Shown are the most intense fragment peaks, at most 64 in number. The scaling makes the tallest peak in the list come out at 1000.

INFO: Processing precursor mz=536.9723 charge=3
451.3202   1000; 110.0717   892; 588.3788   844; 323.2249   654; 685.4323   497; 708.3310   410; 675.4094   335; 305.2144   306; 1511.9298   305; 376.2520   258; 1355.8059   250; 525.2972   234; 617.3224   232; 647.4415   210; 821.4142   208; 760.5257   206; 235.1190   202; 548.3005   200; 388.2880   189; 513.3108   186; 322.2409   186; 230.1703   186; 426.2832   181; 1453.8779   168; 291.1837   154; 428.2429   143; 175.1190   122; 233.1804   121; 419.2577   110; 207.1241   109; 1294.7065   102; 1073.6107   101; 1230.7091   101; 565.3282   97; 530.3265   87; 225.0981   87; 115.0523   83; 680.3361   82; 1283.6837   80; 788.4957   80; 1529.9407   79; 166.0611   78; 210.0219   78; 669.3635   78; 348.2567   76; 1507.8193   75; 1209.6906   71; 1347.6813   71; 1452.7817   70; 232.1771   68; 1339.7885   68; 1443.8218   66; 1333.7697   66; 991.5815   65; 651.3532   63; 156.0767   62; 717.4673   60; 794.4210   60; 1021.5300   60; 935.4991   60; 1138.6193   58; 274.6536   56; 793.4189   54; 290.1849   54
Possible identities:
1) [TMTpro]-NEC[Carbamidomethyl]ILSHK[TMTpro] - firm, 99%
Chemical formula: C57[13C]14H119N15[15N]4O20S
Intensity explained: 40%
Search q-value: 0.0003
Source protein: Alpha-fetoprotein-like (LOC103063227, A0A9F5IVF7)
Precursor neutral mass: 1607.895 Da
Annotated peaks: 110.0717: immonium H; 305.2144: intact tag; 419.2577: b1; 451.3202: y1; 548.3005: b2; 588.3788: y2; 675.4094: y3; 680.3361: a3; 708.3310: b3; 788.4957: y4; 793.4189: a4; 821.4142: b4; 1021.5300: b6

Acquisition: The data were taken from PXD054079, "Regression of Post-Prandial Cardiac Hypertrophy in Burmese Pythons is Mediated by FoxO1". Sample species: Python bivittatus. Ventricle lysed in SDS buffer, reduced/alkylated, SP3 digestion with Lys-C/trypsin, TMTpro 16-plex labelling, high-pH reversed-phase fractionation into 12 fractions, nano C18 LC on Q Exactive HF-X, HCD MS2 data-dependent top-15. The sample: material: heart ventricle tissue; mixed: pooled feeding timepoints (TMT multiplex). Proteins were digested with trypsin. Acquisition was done on Q Exactive HF-X. These are deconvoluted peaks, so an ion of higher charge, the precursor included, can appear at its 1+ m/z.